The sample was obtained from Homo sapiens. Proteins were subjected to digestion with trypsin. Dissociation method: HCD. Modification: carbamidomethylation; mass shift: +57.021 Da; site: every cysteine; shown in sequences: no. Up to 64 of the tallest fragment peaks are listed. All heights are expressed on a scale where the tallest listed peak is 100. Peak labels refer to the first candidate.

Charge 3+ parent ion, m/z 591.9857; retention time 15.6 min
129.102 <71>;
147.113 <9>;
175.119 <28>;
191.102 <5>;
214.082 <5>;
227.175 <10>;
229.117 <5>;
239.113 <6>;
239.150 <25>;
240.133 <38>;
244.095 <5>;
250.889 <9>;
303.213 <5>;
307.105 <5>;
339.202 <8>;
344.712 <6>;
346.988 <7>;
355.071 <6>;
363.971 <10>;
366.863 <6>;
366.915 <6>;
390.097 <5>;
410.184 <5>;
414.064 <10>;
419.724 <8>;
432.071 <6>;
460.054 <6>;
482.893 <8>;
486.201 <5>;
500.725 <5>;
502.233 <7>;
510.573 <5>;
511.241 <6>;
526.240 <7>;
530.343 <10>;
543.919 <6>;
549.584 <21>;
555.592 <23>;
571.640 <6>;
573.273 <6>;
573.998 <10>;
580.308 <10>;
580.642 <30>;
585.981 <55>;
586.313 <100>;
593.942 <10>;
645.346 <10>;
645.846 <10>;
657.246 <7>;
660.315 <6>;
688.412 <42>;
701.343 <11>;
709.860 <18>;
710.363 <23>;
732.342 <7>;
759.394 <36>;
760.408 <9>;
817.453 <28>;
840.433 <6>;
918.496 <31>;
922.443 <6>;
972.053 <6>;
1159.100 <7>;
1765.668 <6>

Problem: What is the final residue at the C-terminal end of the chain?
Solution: Arginine, i.e. R.

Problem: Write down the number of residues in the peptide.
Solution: It has 15 residues.

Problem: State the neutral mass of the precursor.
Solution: Multiplying (m/z − 1.00728) by 3 gives a neutral mass of 1772.935 Da.

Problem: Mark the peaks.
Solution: {"y_1": 175.119, "y_2": 303.213, "y_4": 530.343, "y_6": 688.412, "y_6++": 344.712, "y_7": 817.453, "y_8": 918.496, "y_11++": 645.346, "y_12++": 709.860, "y_13++": 759.394, "y_12-NH3++": 701.343, "b_2-H2O": 239.150, "b_2-NH3": 240.133, "b_3-NH3": 339.202, "b_7-H2O++": 419.724, "precursor-H2O+++": 585.981, "precursor-NH3+++": 586.313, "int. VE": 229.117, "y_11++ iso1": 645.846, "y_12++ iso1": 710.363}

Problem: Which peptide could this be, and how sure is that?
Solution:
1) QKVENEKTEGTNLKR (confidence 0.99)

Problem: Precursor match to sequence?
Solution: Error in ppm: -1.6 (calculated m/z 591.9866).

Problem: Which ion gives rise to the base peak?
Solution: Peak at m/z 586.313, assigned precursor-NH3+++: the whole peptide after loss of ammonia.

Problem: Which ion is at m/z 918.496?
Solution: Ion y_8 is the peak at m/z 918.496: the last 8 residues (TEGTNLKR), charge 1+.